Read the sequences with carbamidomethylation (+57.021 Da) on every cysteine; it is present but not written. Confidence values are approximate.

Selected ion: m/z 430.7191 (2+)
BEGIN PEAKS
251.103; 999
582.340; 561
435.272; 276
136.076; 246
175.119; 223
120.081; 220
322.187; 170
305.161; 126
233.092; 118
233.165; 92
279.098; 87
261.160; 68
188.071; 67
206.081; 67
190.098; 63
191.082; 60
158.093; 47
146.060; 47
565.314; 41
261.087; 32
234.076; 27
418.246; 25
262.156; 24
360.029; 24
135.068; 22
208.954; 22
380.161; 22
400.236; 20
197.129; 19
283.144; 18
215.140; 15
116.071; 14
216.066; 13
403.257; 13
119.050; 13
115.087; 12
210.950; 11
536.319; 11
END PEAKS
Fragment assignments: 120.081 [imm F]; 136.076 [imm Y]; 158.093 [y1-NH3+]; 175.119 [y1+]; 233.165 [internal FL-CO]; 251.103 [a2+]; 261.087 [b2-H2O+]; 261.160 [internal FL]; 279.098 [b2+]; 305.161 [y2-NH3+]; 322.187 [y2+]; 418.246 [y3-NH3+]; 435.272 [y3+]; 565.314 [y4-NH3+]; 582.340 [y4+]
Suggested sequence: DYFLFR (good)
Formula: C43H57N9O10 | Precursor error: +0.9 ppm | Share of listed intensity explained: 82% | Measured neutral mass: 859.424 Da | Residues the ladder does not order: D1-Y2

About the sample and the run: Taxonomy: Homo sapiens. Enzymatic digestion was performed using trypsin. The method of fragmentation was HCD.